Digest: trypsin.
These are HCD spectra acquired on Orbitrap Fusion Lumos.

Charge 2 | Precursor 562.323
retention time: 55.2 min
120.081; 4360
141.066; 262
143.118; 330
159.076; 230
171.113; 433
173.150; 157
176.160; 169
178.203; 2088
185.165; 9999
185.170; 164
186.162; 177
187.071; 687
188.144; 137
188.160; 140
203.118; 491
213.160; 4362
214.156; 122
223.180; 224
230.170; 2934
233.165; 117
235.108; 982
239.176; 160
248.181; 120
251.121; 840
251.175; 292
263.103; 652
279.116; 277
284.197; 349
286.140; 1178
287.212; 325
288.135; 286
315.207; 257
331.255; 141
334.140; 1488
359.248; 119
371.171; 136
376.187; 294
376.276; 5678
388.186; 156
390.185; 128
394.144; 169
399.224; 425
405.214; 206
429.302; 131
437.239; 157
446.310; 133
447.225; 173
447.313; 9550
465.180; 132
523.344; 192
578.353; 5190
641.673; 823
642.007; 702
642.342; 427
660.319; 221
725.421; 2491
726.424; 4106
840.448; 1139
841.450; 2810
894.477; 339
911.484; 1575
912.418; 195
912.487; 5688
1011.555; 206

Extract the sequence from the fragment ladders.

With m/z 562.323 and charge 2+, the precursor has a neutral mass of 1122.631 Da.

y series, C-terminal end first, starting from the mass of water plus a proton (19.018):
y1 376.276: +357.258 = K(+229.16)
y2 447.313: +71.037 = A
y3 578.353: +131.040 = M
y4 725.421: +147.068 = F
y5 840.448: +115.027 = D
y6 911.484: +71.036 = A
Final y -> MH+: 212.15 = possibly L/I + V

We read the b series from the N-terminus, starting from a proton (1.007):
b2 213.160: +212.153 = possibly L/I + V
b3 284.197: +71.037 = A
b4 399.224: +115.027 = D

From these steps alone: <212.153>ADFMAK[+229.1629].

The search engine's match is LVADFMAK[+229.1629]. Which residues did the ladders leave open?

212.153: LV, 212.152 by calculation
Calculated mass 1122.631 Da; observed 1122.631 Da.

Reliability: very high, 99%
Peak assignments: 120.081 imm. F, 143.118 internal-VA-CO, 159.076 internal-AD-CO, 171.113 internal-VA, 185.165 a2, 187.071 internal-AD, 213.160 b2, 230.170 whole tag, 235.108 internal-DF-CO, 251.121 internal-FM-CO, 263.103 internal-DF, 279.116 internal-FM, 284.197 b3, 286.140 internal-VAD, 334.140 internal-ADF, 359.248 y1-NH3, 376.276 y1, 394.144 internal-DFM, 399.224 b4, 429.302 y2-H2O, 447.313 y2, 465.180 internal-ADFM, 578.353 y3, 725.421 y4, 840.448 y5, 911.484 y6